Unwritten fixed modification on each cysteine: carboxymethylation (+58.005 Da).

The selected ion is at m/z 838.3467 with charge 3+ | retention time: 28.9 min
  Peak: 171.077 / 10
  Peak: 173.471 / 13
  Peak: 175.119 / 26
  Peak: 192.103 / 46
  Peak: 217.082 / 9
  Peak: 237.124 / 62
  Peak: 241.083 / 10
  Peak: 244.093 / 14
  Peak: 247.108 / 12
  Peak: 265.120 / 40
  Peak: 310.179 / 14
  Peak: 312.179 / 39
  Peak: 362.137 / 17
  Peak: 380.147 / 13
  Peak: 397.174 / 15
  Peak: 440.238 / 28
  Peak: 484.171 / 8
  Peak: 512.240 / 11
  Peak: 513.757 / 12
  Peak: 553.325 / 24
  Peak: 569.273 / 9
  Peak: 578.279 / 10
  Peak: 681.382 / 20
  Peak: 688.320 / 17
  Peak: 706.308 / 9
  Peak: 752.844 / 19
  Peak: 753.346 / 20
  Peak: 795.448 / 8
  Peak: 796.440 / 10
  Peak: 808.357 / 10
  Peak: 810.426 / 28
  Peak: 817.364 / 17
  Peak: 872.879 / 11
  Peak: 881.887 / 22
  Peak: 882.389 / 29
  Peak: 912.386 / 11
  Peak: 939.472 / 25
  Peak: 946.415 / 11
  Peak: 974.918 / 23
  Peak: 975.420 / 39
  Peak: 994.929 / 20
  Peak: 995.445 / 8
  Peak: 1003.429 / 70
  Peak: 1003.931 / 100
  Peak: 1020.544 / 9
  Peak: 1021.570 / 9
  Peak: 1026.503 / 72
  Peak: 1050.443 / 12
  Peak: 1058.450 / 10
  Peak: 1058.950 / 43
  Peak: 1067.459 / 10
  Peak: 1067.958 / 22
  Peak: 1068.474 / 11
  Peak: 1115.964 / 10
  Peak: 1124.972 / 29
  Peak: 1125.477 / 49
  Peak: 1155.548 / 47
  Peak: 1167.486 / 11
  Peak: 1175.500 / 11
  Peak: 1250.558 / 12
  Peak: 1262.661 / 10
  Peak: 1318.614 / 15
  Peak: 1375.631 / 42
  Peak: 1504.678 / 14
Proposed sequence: YTDQGGEEEEGYESEEQLQHR, 0.99
Precursor mass error: -3.2 ppm
Backbone bonds with an ion: 20 of 20
Precursor neutral mass: 2512.018 Da
Stretches of unproven order: none
Fragment matches:
y1: 175.12
internal TD: 217.08
a2: 237.12
internal DQ: 244.09
b2-H2O: 247.11
b2: 265.12
y2: 312.18
b3-H2O: 362.14
b3: 380.15
y3: 440.24
y8 2+: 513.76
y4: 553.33
y9-H2O 2+: 569.27
y9 2+: 578.28
y5: 681.38
y11 2+: 688.32
y12 2+: 752.84
y12 2+ isotope: 753.35
y13-H2O 2+: 808.36
y6: 810.43
y13 2+: 817.36
y14-H2O 2+: 872.88
y14 2+: 881.89
y14 2+ isotope: 882.39
y7: 939.47
y15 2+: 946.42
y16 2+: 974.92
y16 2+ isotope: 975.42
y17 2+: 1003.43
y17 2+ isotope: 1003.93
y8: 1026.50
y18-H2O 2+: 1058.45
y18-NH3 2+: 1058.95
y18 2+: 1067.46
y18 2+ isotope: 1067.96
y19-H2O 2+: 1115.96
y19 2+: 1124.97
y19 2+ isotope: 1125.48
y9: 1155.55
y20 2+: 1175.50
y10: 1318.61
y11: 1375.63
y12: 1504.68

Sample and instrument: The origin of the sample is Sus scrofa. Recorded for this sample: material: vocal fold; treatment: decellularized. Proteolysis was carried out with trypsin. These spectra were measured on Orbitrap Fusion.